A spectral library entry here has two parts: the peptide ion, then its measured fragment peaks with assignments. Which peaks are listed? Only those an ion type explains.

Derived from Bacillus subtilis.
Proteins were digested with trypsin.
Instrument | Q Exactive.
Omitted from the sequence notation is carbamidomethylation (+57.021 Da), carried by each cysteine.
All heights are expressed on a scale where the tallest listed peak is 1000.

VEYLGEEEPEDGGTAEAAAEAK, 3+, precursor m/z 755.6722
102.055 / 234 <Imm-E>; 129.103 / 375 <y1-H2O>; 136.075 / 492 <Imm-Y>; 147.113 / 233 <y1>; 173.092 / 92 <int. TA>; 187.071 / 247 <int. GE>; 199.107 / 216 <int. EP-CO>; 201.086 / 73 <int. AE>; 201.124 / 434 <a2>; 218.148 / 332 <y2>
227.100 / 320 <int. EP>; 229.117 / 1000 <b2>; 259.091 / 151 <int. EE>; 293.110 / 67 <int. EY>; 316.111 / 188 <int. GEE>; 329.180 / 59 <y3-H2O>; 342.128 / 523 <int. PED>; 347.189 / 141 <y3>; 392.177 / 730 <b3>; 418.227 / 253 <y4>
445.155 / 93 <int. GEEE>; 489.264 / 226 <y5>; 505.259 / 82 <b4>; 560.298 / 456 <y6>; 562.289 / 91 <b5>; 649.790 / 612 <y14-H2O++>; 658.808 / 531 <y14++>; 689.344 / 643 <y7>; 691.336 / 137 <b6>; 760.378 / 675 <y8>
820.368 / 151 <b7>; 861.433 / 156 <y9>; 918.435 / 171 <y10>; 931.402 / 75 <b8-H2O>; 949.403 / 325 <b8>; 957.443 / 147 <y11-H2O>; 975.453 / 254 <y11>; 1072.476 / 159 <y12-H2O>; 1090.505 / 284 <y12>; 1298.583 / 231 <y14-H2O>
1299.561 / 223 <y14-NH3>; 1316.568 / 216 <y14>
Probability: 99%

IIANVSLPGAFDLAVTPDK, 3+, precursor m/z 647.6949
120.081 / 786 <Imm-F>; 130.086 / 59 <y1-NH3>; 147.113 / 187 <y1>; 155.082 / 252 <int. PG>; 186.087 / 103 <int. AN>; 199.178 / 455 <a2>; 201.123 / 59 <int. SL>; 226.116 / 215 <int. PGA>; 227.175 / 253 <b2>; 262.139 / 79 <y2>
263.100 / 77 <int. FD>; 285.155 / 58 <int. ANV>; 299.172 / 94 <int. IAN>; 300.156 / 63 <int. DLA>; 359.193 / 1000 <y3>; 398.236 / 83 <int. IANV>; 442.220 / 58 <y4-H2O>; 460.238 / 642 <y4>; 511.313 / 107 <b5>; 559.302 / 329 <y5>
580.343 / 208 <b6-H2O>; 581.339 / 92 <b6-NH3>; 598.349 / 77 <b6>; 615.814 / 346 <y12++>; 630.347 / 588 <y6>; 694.415 / 173 <b7-NH3>; 711.437 / 113 <b7>; 743.418 / 221 <y7>; 858.442 / 257 <y8>; 1005.520 / 251 <y9>
1133.569 / 114 <y11>; 1230.617 / 286 <y12>
Probability: 99%

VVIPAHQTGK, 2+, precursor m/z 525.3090
101.071 / 20 <Imm-Q>; 110.072 / 29 <Imm-H>; 129.102 / 272 <y1-H2O>; 130.086 / 88 <y1-NH3>; 141.102 / 22 <int. PA-CO>; 147.113 / 156 <y1>; 159.076 / 54 <int. TG>; 169.097 / 22 <int. PA>; 171.149 / 592 <a2>; 199.144 / 1000 <b2>
200.145 / 72 <b2 isotope>; 204.133 / 46 <y2>; 306.154 / 22 <int. PAH>; 312.229 / 19 <b3>; 369.699 / 441 <y7++>; 416.214 / 18 <y4-NH3>; 426.242 / 146 <y8++>; 433.239 / 29 <y4>; 434.216 / 75 <int. PAHQ>; 535.265 / 74 <int. PAHQT>
570.306 / 122 <y5>; 641.340 / 63 <y6>; 720.378 / 72 <y7-H2O>; 738.390 / 989 <y7>; 851.473 / 207 <y8>
Probability: 99%

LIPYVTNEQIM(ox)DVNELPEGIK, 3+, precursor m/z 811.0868
101.071 / 62 <Imm-Q>; 102.055 / 55 <Imm-E>; 129.102 / 137 <y1-H2O>; 130.086 / 61 <y1-NH3>; 136.075 / 202 <Imm-Y>; 147.112 / 206 <y1>; 199.178 / 855 <a2>; 201.123 / 56 <int. VT>; 216.096 / 105 <int. TN>; 227.174 / 300 <b2>
233.126 / 196 <int. PY-CO>; 244.093 / 139 <int. NE>; 260.197 / 48 <y2>; 261.123 / 335 <int. PY>; 263.067 / 287 <int. M(ox)D>; 284.125 / 55 <int. PEG>; 317.217 / 183 <y3>; 357.174 / 54 <int. NEL>; 360.189 / 344 <int. PYV>; 397.205 / 139 <int. LPEG>
461.240 / 123 <int. PYVT>; 473.194 / 55 <int. TNEQ>; 543.305 / 1000 <y5>; 575.283 / 47 <int. PYVTN>; 656.394 / 292 <y6>; 704.326 / 161 <int. PYVTNE>; 785.440 / 213 <y7>; 899.488 / 831 <y8>; 998.539 / 137 <y9>; 1113.562 / 277 <y10>
1153.633 / 125 <b10-H2O>; 1196.612 / 112 <y11-CH4SO>; 1260.610 / 246 <y11>
Probability: 99%

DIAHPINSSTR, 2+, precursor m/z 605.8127
110.072 / 530 <Imm-H>; 175.118 / 61 <y1>; 181.108 / 62 <int. AH-CO>; 201.123 / 108 <a2>; 209.103 / 115 <int. AH>; 229.116 / 92 <b2>; 300.156 / 16 <b3>; 387.707 / 59 <y7++>; 437.209 / 192 <b4>; 447.231 / 97 <y8-H2O++>
456.238 / 129 <y8++>; 491.747 / 18 <y9++>; 547.244 / 12 <y5-NH3>; 548.302 / 18 <y10++>; 564.268 / 36 <y5>; 597.310 / 15 <p-NH3++>; 677.359 / 87 <y6>; 756.392 / 16 <y7-H2O>; 757.379 / 21 <y7-NH3>; 774.411 / 1000 <y7>
911.464 / 66 <y8>
Probability: 99%

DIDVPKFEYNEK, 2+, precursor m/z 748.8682
102.055 / 101 <Imm-E>; 120.081 / 40 <Imm-F>; 129.102 / 265 <y1-H2O>; 130.086 / 97 <y1-NH3>; 136.075 / 117 <Imm-Y>; 147.113 / 181 <y1>; 201.123 / 613 <a2>; 226.155 / 130 <int. PK>; 229.117 / 379 <b2>; 258.144 / 79 <y2-H2O>
276.152 / 37 <y2>; 344.141 / 1000 <b3>; 390.196 / 34 <y3>; 415.217 / 84 <a4>; 443.210 / 70 <b4>; 527.757 / 320 <y8++>; 553.256 / 90 <y4>; 577.292 / 44 <y9++>; 634.812 / 68 <y10++>; 682.304 / 32 <y5>
740.352 / 73 <p-NH3++>; 829.364 / 147 <y6>; 957.443 / 97 <y7>; 1037.476 / 119 <y8-NH3>; 1054.524 / 976 <y8>; 1153.598 / 62 <y9>; 1268.618 / 82 <y10>
Probability: 99%